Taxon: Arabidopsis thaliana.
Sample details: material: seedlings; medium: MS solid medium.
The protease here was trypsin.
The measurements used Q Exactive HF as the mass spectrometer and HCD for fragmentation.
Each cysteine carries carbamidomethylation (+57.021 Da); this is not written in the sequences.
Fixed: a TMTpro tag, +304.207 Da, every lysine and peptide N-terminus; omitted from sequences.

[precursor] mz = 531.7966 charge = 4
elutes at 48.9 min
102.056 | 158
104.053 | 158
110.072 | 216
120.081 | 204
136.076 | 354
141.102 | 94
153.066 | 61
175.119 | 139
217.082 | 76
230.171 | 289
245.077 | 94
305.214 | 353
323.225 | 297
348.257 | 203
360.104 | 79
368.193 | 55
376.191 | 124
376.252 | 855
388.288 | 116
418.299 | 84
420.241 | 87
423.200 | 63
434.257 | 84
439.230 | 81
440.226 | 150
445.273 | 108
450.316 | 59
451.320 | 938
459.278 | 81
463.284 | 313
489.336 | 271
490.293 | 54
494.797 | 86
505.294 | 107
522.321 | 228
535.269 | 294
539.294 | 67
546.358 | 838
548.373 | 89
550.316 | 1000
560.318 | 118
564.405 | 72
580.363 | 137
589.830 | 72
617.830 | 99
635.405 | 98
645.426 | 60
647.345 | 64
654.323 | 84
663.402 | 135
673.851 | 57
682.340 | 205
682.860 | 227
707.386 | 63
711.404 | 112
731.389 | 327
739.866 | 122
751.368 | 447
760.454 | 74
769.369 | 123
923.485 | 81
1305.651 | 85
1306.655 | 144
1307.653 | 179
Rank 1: ASSIPADRVPDMEK
Confidence in the match: 99%
Chemical formula: C79[13C]14H156N20[15N]4O29S
Calculated monoisotopic mass: 2123.1542 Da
Bonds covered: 11 of 13
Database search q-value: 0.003
Neutral mass: 2123.157 Da
Specificity: one end was not made by the enzyme
Stretches of unproven order: R8-V9, P10-D11
Annotated peaks:
102.056 | 158 (Imm-E)
104.053 | 158 (Imm-M)
110.072 | 216 (?)
120.081 | 204 (?)
136.076 | 354 (?)
141.102 | 94 (?)
153.066 | 61 (?)
175.119 | 139 (?)
217.082 | 76 (?)
230.171 | 289 (?)
245.077 | 94 (?)
305.214 | 353 (cleaved tag)
323.225 | 297 (?)
348.257 | 203 (a1)
360.104 | 79 (?)
368.193 | 55 (?)
376.191 | 124 (?)
376.252 | 855 (b1)
388.288 | 116 (?)
418.299 | 84 (?)
420.241 | 87 (?)
423.200 | 63 (?)
434.257 | 84 (?)
439.230 | 81 (?)
440.226 | 150 (internal PADR)
445.273 | 108 (b2-H2O)
450.316 | 59 (?)
451.320 | 938 (y1)
459.278 | 81 (?)
463.284 | 313 (b2)
489.336 | 271 (?)
490.293 | 54 (?)
494.797 | 86 (?)
505.294 | 107 (?)
522.321 | 228 (a3)
535.269 | 294 (?)
539.294 | 67 (internal PADRV)
546.358 | 838 (?)
548.373 | 89 (?)
550.316 | 1000 (b3)
560.318 | 118 (?)
564.405 | 72 (?)
580.363 | 137 (y2)
589.830 | 72 (y7++)
617.830 | 99 (?)
635.405 | 98 (a4)
645.426 | 60 (?)
647.345 | 64 (y8++)
654.323 | 84 (?)
663.402 | 135 (b4)
673.851 | 57 (y9-H2O++)
682.340 | 205 (?)
682.860 | 227 (y9++)
707.386 | 63 (b11++)
711.404 | 112 (y3)
731.389 | 327 (y10++)
739.866 | 122 (?)
751.368 | 447 (?)
760.454 | 74 (b5)
769.369 | 123 (?)
923.485 | 81 (y5)
1305.651 | 85 (?)
1306.655 | 144 (?)
1307.653 | 179 (?)